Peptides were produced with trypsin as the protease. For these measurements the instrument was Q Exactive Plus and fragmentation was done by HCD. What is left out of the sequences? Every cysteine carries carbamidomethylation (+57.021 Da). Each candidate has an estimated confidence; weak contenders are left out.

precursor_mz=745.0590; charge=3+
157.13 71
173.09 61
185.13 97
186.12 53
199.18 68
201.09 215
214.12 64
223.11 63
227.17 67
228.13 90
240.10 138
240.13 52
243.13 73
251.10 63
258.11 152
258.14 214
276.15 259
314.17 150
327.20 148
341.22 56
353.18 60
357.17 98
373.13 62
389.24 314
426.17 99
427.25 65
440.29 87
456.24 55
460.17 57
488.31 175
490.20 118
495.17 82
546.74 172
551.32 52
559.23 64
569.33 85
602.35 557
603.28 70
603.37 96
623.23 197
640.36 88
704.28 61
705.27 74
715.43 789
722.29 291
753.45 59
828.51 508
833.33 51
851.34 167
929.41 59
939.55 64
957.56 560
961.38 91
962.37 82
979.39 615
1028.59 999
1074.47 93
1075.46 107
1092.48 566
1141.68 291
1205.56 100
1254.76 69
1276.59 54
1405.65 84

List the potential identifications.
YSDEQVEQLLAELLNVLEK - 99%

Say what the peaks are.
276.15 (y2), 389.24 (y3), 488.31 (y4), 602.35 (y5), 715.43 (y6), 828.51 (y7), 957.56 (y8), 1028.59 (y9), 1141.68 (y10), 1254.76 (y11), 251.10 (b2), 495.17 (b4), 623.23 (b5), 722.29 (b6), 851.34 (b7), 979.39 (b8), 1092.48 (b9), 1205.56 (b10), 1276.59 (b11), 1405.65 (b12), 258.14 (y2-H2O), 939.55 (y8-H2O), 704.28 (b6-H2O), 705.27 (b6-NH3), 833.33 (b7-H2O), 961.38 (b8-H2O), 962.37 (b8-NH3), 1074.47 (b9-H2O), 1075.46 (b9-NH3), 223.11 (a2), 157.13 (internal LA-CO), 173.09 (internal AE-CO), 185.13 (internal LA), 186.12 (internal NV-CO), 199.18 (internal LL-CO), 201.09 (internal AE), 214.12 (internal NV), 227.17 (internal LL), 228.13 (internal QV), 240.10 (internal EQ-H2O), 243.13 (internal EL), 258.11 (internal EQ), 314.17 (internal LAE), 327.20 (internal LNV), 341.22 (internal LLN), 357.17 (internal EQV), 373.13 (internal DEQ), 427.25 (internal LLAE), 440.29 (internal LLNV), 456.24 (internal NVLE), 460.17 (internal SDEQ)

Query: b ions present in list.
b2, b4, b5, b6, b7, b8, b9, b10, b11 and b12.

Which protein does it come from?
UPF0352 protein YejL (yejL, P0AD26), residues 7 to 25.

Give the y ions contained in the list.
y2, y3, y4, y5, y6, y7, y8, y9, y10 and y11.

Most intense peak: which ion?
m/z 1028.59 is labelled y9, which refers to the last 9 residues (AELLNVLEK), charge 1+.